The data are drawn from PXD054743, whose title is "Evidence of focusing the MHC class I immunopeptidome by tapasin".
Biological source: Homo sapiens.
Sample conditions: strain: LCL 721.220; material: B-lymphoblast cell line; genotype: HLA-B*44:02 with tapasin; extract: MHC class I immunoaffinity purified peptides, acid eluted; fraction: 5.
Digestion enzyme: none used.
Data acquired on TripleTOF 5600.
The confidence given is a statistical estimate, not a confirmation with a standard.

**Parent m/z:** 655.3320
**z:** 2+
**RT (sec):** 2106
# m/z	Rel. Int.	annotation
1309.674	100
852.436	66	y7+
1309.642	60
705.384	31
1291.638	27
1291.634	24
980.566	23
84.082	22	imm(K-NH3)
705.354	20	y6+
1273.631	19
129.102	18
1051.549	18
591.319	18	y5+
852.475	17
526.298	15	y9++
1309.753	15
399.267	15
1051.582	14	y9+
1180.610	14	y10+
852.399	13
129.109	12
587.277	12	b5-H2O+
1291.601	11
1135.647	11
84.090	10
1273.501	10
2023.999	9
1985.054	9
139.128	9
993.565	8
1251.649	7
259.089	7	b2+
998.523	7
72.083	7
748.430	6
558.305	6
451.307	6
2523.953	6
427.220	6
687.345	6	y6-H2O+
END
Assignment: EEAKFNPRATF
Certainty: very high, 99%
Modifications: none
Calculated mass: 1308.6463 Da
Share of listed intensity explained: 27%
Bond coverage: 5 of 10
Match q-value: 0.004
Protein match: Transcription elongation regulator 1 (TCERG1, O14776)
Taxon: Homo sapiens
Measured neutral mass: 1308.649 Da
Order taken from the database: A3-K4, P7-F11